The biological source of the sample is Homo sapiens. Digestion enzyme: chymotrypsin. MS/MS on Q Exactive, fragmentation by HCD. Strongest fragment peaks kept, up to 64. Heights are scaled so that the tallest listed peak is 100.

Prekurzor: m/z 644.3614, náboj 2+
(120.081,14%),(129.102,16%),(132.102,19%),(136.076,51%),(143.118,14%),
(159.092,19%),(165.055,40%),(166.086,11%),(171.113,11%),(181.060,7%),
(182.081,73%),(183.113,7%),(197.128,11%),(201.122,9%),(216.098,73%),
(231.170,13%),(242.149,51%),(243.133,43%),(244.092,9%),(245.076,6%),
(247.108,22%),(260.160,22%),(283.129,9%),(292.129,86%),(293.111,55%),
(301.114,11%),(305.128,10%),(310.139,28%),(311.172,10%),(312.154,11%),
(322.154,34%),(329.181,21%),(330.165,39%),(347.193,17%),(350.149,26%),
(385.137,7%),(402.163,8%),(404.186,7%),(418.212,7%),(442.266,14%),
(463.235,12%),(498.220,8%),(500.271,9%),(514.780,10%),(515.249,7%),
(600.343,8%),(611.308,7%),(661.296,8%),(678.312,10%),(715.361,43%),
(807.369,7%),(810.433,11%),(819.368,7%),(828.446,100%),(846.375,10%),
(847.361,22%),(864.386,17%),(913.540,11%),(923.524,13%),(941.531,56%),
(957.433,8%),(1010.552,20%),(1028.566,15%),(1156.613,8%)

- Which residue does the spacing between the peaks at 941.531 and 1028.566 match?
  gap=87.035; residue=serine (S); residue mass=87.032

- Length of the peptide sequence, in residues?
  The peptide is 12 residues long.

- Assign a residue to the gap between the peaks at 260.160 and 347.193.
  Observed 87.033, residue mass 87.032, matched to serine (S).

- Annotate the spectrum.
  828.446 = b8, 941.531 = b9, 242.149 = y2-H2O, 715.361 = b7, 243.133 = y2-NH3, 330.165 = y3-NH3, 260.160 = y2, 329.181 = b3, 1010.552 = b10-H2O, 132.102 = y1, 347.193 = y3, 1028.566 = b10, 442.266 = b4, 923.524 = b9-H2O, 913.540 = a9, 312.154 = b3-NH3, 810.433 = b8-H2O, 514.780 = b10(2+), 311.172 = b3-H2O, 1156.613 = b11, 183.113 = b2-NH3

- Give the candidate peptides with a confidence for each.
  1. KAELGTDLLSQL [0.99]

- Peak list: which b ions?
  b3, b4, b7, b8, b9, b10 and b11.